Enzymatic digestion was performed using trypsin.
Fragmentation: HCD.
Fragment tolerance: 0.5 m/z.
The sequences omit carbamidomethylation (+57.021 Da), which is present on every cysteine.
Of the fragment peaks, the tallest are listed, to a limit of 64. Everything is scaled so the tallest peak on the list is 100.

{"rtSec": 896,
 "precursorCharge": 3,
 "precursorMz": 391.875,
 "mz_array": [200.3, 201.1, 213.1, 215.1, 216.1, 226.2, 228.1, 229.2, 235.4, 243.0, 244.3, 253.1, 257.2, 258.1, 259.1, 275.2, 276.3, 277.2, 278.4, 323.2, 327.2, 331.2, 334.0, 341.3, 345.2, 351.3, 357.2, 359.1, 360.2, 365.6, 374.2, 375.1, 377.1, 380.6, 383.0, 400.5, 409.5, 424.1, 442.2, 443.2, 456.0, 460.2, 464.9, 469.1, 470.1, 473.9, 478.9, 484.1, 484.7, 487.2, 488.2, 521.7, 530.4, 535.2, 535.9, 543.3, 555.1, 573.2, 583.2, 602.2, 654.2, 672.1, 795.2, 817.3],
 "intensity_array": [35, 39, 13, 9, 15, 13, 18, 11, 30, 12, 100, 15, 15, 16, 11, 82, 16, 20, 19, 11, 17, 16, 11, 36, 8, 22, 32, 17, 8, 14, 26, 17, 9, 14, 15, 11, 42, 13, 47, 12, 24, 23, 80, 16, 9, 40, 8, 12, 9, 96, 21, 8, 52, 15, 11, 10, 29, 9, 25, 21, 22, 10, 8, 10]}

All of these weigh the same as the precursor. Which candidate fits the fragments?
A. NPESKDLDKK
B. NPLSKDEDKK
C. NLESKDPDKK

Choice C (NLESKDPDKK).

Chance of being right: 99%
What each peak is: 228.1 [b2], 244.3 [y6+++ or y4++], 257.2 [y2-H2O], 275.2 [y2], 357.2 [b3], 365.6 [y6++], 409.5 [y7++], 473.9 [y8++], 487.2 [y4], 488.2 [y4 iso1], 530.4 [y9++], 602.2 [y5], 817.3 [y7]